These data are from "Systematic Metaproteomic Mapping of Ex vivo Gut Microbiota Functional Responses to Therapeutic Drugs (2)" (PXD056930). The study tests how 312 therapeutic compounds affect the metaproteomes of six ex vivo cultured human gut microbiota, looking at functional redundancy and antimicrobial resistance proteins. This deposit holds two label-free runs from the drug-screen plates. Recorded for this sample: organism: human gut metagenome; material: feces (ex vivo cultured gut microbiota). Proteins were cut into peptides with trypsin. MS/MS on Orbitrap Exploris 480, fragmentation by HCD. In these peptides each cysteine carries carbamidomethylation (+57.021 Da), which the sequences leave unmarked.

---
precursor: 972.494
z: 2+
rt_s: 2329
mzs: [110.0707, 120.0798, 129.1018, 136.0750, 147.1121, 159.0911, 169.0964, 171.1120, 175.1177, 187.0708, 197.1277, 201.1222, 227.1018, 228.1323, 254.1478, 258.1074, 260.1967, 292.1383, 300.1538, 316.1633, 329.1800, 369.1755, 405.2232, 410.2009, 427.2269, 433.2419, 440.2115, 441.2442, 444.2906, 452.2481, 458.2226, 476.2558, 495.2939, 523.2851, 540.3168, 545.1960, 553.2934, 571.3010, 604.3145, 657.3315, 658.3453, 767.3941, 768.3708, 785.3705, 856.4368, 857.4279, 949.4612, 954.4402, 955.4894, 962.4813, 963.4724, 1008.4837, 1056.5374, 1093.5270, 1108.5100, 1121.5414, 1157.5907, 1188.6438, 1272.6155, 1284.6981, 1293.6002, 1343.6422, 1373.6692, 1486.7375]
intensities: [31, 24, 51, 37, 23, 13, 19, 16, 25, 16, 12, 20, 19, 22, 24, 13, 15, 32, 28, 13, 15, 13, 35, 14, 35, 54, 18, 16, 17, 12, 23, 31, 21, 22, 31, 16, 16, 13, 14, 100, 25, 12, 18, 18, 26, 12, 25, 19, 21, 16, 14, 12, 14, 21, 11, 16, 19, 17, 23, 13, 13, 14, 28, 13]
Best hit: ASLGELTDTTVAQPGHIAY, 99%
Modifications: none; Molecular formula: C85H134N22O30; Theoretical neutral mass: 1942.9636 Da; Cleavages seen: 9 of 18; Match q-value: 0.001; Specificity: one end was not made by the enzyme
Fragment matches: 110.0707 (immonium H), 136.0750 (immonium Y), 254.1478 (b3-H2O), 292.1383 (internal PGH), 300.1538 (internal LGE), 329.1800 (b4), 405.2232 (internal PGHI), 440.2115 (b5-H2O), 458.2226 (b5), 476.2558 (internal PGHIA), 553.2934 (b6-H2O), 571.3010 (b6), 657.3315 (y6), 768.3708 (y7-NH3), 856.4368 (y8), 955.4894 (y9), 963.4724 (parent-H2O++), 1056.5374 (y10), 1157.5907 (y11), 1272.6155 (y12), 1373.6692 (y13), 1486.7375 (y14)